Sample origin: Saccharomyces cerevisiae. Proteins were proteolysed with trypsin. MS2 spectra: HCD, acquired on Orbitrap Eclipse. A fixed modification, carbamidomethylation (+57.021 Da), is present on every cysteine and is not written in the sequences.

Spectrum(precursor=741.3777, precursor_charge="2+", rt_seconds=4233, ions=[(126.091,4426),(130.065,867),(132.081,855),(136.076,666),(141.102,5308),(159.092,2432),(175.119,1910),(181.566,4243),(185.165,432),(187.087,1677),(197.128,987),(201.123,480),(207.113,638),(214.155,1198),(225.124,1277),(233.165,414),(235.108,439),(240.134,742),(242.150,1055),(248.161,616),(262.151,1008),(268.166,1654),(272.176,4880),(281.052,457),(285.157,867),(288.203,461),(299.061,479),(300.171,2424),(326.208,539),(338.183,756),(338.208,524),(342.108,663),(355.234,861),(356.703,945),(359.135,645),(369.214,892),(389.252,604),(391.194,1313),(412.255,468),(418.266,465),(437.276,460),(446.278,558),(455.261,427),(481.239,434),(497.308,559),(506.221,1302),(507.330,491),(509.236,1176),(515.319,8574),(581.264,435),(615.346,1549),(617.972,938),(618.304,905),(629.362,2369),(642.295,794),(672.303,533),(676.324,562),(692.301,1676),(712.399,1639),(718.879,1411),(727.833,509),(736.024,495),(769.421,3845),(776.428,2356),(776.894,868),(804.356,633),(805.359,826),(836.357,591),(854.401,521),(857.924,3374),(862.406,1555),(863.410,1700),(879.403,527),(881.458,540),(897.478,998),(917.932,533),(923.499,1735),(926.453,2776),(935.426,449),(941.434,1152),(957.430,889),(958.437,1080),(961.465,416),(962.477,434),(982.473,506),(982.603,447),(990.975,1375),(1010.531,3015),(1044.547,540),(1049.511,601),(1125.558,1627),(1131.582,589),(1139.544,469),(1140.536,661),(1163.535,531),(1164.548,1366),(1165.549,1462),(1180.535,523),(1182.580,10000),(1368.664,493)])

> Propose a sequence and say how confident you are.
LWGDSFFNPK(ac)TK
How sure: good
Other possibilities: LWGDSFFNPKTK(ac) - speculative

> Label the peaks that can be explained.
126.091	immonium K(ac)-NH3
159.092	immonium W
248.161	y2
272.176	a2
300.171	b2
359.135	internal WGD
369.214	internal PK(ac)T
418.266	y3
497.308	y4-H2O
515.319	y4
629.362	y5
676.324	y11-NH3 2+
776.428	y6
923.499	y7
1010.531	y8
1125.558	y9
1165.549	y10-NH3
1182.580	y10
1368.664	y11

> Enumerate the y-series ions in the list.
y2, y3, y4, y5, y6, y7, y8, y9, y10 and y11.